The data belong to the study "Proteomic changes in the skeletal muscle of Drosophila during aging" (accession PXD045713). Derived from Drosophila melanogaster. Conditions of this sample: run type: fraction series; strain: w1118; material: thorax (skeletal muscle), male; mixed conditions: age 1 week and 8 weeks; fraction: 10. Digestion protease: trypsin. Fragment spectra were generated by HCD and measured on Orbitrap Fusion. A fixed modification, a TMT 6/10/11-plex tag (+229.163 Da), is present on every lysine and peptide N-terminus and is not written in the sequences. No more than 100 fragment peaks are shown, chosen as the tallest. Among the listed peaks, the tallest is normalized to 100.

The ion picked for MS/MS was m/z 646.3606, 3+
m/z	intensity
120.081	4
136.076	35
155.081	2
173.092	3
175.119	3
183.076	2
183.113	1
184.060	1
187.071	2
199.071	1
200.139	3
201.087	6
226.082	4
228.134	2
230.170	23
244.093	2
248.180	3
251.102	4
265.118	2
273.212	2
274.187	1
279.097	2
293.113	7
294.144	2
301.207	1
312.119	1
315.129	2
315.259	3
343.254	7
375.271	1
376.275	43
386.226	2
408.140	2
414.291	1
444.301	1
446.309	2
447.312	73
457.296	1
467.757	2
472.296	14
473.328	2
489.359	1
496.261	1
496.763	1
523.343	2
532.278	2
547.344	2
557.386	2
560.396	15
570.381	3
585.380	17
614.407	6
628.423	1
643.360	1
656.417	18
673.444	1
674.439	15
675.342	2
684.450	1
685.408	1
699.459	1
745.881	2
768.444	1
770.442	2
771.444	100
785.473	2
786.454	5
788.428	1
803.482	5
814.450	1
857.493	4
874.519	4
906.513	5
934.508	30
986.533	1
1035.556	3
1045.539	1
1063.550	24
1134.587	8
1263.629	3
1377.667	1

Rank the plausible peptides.
LELADYEAENLAK (0.99)

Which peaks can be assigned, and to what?
y1 376.275
y2 447.312
y3 560.396
y4 674.439
y5 803.482
y6 874.519
y12(3+) 532.278
b1 343.254
b2 472.296
b3 585.380
b4 656.417
b5 771.444
b6 934.508
b7 1063.550
b8 1134.587
b9 1263.629
b10 1377.667
y5-H2O 785.473
y5-NH3 786.454
y6-NH3 857.493
y7-NH3 986.533
b7-H2O 1045.539
a1 315.259
a2 444.301
a3 557.386
a4 628.423
a6 906.513
a7 1035.556
int(EA-CO) 173.092
int(EA-H2O) 183.076
int(AD) 187.071
int(NL-CO) 200.139
int(EA) 201.087
int(EN-H2O) 226.082
int(NL) 228.134
int(EN) 244.093
int(DY-CO) 251.102
int(YE-CO) 265.118
int(DY) 279.097
int(YE) 293.113
int(AEN) 315.129
int(DYE) 408.140
Y immonium 136.076
whole tag 230.170